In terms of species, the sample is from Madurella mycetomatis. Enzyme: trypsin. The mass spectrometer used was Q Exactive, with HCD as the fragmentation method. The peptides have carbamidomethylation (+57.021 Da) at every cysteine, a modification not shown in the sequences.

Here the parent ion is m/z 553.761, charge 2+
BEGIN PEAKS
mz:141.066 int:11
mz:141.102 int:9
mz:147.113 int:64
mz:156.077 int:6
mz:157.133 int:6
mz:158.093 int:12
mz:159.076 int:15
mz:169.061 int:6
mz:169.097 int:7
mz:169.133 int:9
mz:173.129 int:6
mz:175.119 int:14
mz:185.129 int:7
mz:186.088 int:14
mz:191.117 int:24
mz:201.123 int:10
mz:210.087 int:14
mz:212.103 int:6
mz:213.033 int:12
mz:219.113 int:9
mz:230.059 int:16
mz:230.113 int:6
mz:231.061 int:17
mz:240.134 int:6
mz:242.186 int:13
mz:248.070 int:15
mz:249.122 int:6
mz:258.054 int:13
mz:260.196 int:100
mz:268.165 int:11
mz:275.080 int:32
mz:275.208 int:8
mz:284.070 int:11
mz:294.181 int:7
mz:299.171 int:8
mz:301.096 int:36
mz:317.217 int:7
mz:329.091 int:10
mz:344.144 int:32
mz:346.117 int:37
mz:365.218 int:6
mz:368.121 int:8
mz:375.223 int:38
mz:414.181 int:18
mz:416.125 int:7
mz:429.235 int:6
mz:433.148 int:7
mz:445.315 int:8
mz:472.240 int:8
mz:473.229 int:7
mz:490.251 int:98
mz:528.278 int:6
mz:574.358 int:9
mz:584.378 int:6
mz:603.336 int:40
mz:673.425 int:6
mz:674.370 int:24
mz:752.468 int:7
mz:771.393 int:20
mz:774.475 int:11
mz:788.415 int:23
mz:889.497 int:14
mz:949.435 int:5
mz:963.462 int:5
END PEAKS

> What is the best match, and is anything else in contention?
ASCNALN(deam)DLK
Assignment confidence: 99%

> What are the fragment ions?
260.196 → y2+
490.251 → y4+
147.113 → y1+
603.336 → y5+
375.223 → y3+
346.117 → internal CNA
301.096 → b3-H2O+
344.144 → internal LN(deam)D
275.080 → internal CN
674.370 → y6+
788.415 → y7+
771.393 → y7-NH3+
231.061 → internal N(deam)D
230.059 → internal SC-H2O
159.076 → b2+
248.070 → internal SC
186.088 → internal NA
242.186 → y2-H2O+
158.093 → internal NA-CO
141.066 → b2-H2O+
472.240 → y4-H2O+
299.171 → internal NAL
416.125 → b4-NH3+
185.129 → internal AL
433.148 → b4+
157.133 → internal AL-CO

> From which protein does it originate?
Heat shock protein 60 (MMYC01_201385, A0A175WCI9), residues 449 to 458.